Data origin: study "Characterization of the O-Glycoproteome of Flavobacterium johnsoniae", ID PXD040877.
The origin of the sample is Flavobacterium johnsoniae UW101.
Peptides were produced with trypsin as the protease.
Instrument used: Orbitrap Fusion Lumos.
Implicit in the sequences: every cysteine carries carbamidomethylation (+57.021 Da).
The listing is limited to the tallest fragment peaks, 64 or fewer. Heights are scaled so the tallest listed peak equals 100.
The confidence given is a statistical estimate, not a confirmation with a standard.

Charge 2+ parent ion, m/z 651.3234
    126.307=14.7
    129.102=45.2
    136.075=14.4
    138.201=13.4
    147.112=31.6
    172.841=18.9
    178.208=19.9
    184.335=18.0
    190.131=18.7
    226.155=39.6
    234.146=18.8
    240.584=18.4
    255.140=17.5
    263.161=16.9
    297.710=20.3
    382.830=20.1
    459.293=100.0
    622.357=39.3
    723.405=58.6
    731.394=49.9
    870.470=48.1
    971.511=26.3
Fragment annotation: 129.10 is y1-H2O, 136.08 is immonium Y, 147.11 is y1, 226.16 is internal-PK, 234.15 is y2, 459.29 is y4, 622.36 is y5, 723.41 is y6, 870.47 is y7, 971.51 is y8
Leading candidate: ADGSTFTYPKSK
Confidence: firm
Alternatives: none found
Chemical formula: C58H88N14O20 | Calculated mass: 1300.6299 Da | Precursor error: +1.8 ppm | Bond coverage: 7 of 11 | Species: Flavobacterium johnsoniae | Order not shown by the fragments: A1-S4, P9-K10